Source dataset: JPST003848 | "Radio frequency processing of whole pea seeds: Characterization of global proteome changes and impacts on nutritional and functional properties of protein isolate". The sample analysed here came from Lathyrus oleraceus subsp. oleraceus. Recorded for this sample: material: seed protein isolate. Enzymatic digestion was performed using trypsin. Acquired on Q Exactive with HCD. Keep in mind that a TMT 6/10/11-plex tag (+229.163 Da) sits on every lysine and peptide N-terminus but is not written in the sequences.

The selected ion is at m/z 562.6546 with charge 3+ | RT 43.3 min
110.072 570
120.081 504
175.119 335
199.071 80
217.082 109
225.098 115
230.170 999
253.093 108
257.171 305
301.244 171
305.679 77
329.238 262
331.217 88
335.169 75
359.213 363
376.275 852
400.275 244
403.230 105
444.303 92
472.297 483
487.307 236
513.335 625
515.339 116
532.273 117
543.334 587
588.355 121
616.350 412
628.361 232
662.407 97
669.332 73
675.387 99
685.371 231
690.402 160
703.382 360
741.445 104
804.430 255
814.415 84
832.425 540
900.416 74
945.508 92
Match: VASESELLDHK
Assignment confidence: confident, 99%
Chemical formula: C68[13C]8H126N16[15N]2O24
Monoisotopic mass: 1684.9401 Da
Mass error: +1.1 ppm
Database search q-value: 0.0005
Observed mass: 1684.942 Da
Fragment annotation:
376.275  y1
513.335  y2
257.171  y2 2+
628.361  y3
741.445  y4
329.238  b1
400.275  b2
487.307  b3
616.350  b4
703.382  b5
832.425  b6
945.508  b7
305.679  y3-H2O 2+
685.371  b5-H2O
814.415  b6-H2O
301.244  a1
588.355  a4
675.387  a5
804.430  a6
199.071  int SE-H2O
217.082  int SE
225.098  int DH-CO
253.093  int DH
110.072  immonium H
230.170  whole tag
Probably co-isolated: ELAFPGSSHEIDR (3+, m/z 562.96): y1 175.119, y3 403.230, b2 472.297, y4 532.273, b3 543.334, y5 669.332, b4 690.402, y8 900.416